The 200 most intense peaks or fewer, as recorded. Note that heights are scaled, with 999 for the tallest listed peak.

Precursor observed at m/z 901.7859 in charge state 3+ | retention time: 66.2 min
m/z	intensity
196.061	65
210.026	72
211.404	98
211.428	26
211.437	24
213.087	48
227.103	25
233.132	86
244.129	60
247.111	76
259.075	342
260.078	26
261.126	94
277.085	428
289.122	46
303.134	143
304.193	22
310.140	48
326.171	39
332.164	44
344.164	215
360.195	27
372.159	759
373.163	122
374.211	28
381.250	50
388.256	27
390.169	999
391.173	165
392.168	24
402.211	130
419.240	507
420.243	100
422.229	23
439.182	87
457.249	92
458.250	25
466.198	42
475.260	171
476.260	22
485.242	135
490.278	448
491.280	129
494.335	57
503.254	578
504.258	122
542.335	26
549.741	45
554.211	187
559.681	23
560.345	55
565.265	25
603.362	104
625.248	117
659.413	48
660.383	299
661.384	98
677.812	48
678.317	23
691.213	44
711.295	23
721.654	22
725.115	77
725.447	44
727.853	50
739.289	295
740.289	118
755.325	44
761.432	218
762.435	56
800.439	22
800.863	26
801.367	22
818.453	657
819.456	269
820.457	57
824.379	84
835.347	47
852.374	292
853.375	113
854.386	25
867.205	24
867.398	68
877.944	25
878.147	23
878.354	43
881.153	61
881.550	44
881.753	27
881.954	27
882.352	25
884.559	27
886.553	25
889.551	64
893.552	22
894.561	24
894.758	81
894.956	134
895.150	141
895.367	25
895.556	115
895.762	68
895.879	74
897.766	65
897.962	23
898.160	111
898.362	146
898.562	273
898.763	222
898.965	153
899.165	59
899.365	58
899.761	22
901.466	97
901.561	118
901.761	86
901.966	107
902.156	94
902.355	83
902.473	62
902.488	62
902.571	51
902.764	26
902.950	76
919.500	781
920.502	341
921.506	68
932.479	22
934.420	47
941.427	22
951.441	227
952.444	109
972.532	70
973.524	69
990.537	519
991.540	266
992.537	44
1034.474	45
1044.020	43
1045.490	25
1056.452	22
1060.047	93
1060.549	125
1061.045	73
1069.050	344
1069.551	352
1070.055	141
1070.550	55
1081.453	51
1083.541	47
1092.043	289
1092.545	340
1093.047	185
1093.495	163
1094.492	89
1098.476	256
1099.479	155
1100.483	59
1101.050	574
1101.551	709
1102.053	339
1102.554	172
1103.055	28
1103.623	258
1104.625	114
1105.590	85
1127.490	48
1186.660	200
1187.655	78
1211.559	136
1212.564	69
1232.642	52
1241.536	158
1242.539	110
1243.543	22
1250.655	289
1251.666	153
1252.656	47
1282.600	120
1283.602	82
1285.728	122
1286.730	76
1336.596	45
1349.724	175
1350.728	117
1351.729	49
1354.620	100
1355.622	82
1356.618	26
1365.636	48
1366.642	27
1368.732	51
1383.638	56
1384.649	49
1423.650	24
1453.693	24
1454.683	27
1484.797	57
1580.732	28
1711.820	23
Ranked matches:
* EM[+15.9949]LLPPDEDANIVM[+15.9949]LATGTGIAPFR (0.99)
Chemical formula: C118H191N29O39S2
Precursor error: +2.3 ppm
Explained intensity: 65%
Cleavages seen: 18 of 24
Peak labels:
213.09 b2-CH4SO+
233.13 int M[+15.9949]L-CO
247.11 int VM[+15.9949]
259.08 b2-H2O+
260.08 b2-H2O+ M+1
261.13 int M[+15.9949]L
277.09 b2+
310.14 int PPD
326.17 b3-CH4SO+
332.16 int M[+15.9949]LA
360.20 int IVM[+15.9949]
372.16 b3-H2O+
373.16 b3-H2O+ M+1
374.21 int M[+15.9949]LL
390.17 b3+
391.17 b3+ M+1
402.21 y3-NH3+
419.24 y3+
420.24 y3+ M+1
439.18 int PPDE
475.26 a4+
476.26 a4+ M+1
485.24 b4-H2O+
490.28 y4+
491.28 y4+ M+1
503.25 b4+
504.26 b4+ M+1
554.21 int PPDED
603.36 y5+
625.25 int PPDEDA
660.38 y6+
661.38 y6+ M+1
761.43 y7+
762.44 y7+ M+1
800.44 y8-H2O+
818.45 y8+
819.46 y8+ M+1
820.46 y8+ M+2
881.95 y17++
919.50 y9+
920.50 y9+ M+1
921.51 y9+ M+2
941.43 b8+
972.53 y10-H2O+
990.54 y10+
991.54 y10+ M+1
992.54 y10+ M+2
1056.45 b9+
1069.05 y21-CH4SO++
1069.55 y21-CH4SO++ M+1
1070.06 y21-CH4SO++ M+2
1070.55 y21-CH4SO++ M+3
1092.04 y21-H2O++
1092.55 y21-H2O++ M+1
1093.05 y21-H2O++ M+2
1101.05 y21++
1101.55 y21++ M+1
1102.05 y21++ M+2
1102.55 y21++ M+3
1103.62 y11+
1104.63 y11+ M+1
1127.49 b10+
1186.66 y12-CH4SO+
1187.66 y12-CH4SO+ M+1
1232.64 y12-H2O+
1241.54 b11+
1242.54 b11+ M+1
1243.54 b11+ M+2
1250.66 y12+
1251.67 y12+ M+1
1285.73 y13-CH4SO+
1286.73 y13-CH4SO+ M+1
1349.72 y13+
1350.73 y13+ M+1
1351.73 y13+ M+2
1354.62 b12+
1355.62 b12+ M+1
1356.62 b12+ M+2
1453.69 b13+

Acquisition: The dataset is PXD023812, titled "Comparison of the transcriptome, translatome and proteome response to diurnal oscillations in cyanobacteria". The biological material was derived from Synechocystis sp. PCC 6803 substr. GT-I. The sample: strain: PCC 6803 substrain GT-I; material: cells; medium: BG-11; setting: turbidostat photobioreactor, artificial day-night light regime, 7% CO2. Protease: trypsin. Instrument and fragmentation method: Q Exactive HF, HCD.